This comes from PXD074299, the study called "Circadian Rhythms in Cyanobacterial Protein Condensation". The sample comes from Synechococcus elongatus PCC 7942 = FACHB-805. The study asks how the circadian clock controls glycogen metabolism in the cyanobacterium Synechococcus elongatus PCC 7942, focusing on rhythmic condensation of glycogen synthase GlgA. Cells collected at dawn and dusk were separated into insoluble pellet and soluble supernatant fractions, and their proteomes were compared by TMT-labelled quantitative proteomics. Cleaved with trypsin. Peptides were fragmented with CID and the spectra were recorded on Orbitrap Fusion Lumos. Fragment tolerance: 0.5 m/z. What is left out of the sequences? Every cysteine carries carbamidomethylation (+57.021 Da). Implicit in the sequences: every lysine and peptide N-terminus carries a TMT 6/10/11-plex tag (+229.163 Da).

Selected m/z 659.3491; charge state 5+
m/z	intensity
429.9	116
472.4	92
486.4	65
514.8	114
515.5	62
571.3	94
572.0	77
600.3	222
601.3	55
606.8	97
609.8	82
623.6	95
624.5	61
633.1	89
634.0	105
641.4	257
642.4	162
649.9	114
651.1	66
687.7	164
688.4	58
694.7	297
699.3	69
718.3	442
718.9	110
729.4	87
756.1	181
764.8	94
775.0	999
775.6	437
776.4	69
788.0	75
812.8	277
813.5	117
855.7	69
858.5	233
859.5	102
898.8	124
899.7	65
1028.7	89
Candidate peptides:
- EIQEELGIAIAVGDHLISVDHTYTHFR (prob. 0.90)
Calculated monoisotopic mass: 3291.7091 Da
Intensity explained: 55%
Bond coverage: 10 of 26
Protein match: Adenine DNA glycosylase (Synpcc7942_0673, Q31QG4)
Residues: 281-307
Protein's organism: Synechococcus elongatus
Measured neutral mass: 3291.709 Da
Order taken from the database: E1-I2, I10-A11, V12-D14, H15-R27
What each peak is: 775.0 is y21^3, 718.3 is y19^3, 694.7 is y18^3, 812.8 is y22^3, 858.5 is b5, 600.3 is b3 or y15^3, 756.1 is y20^3, 898.8 is y24^3, 813.5 is y13^2, 859.5 is b5 iso1, 472.4 is b2, 633.1 is y16^3, 1028.7 is b7, 729.4 is b4, 855.7 is y23^3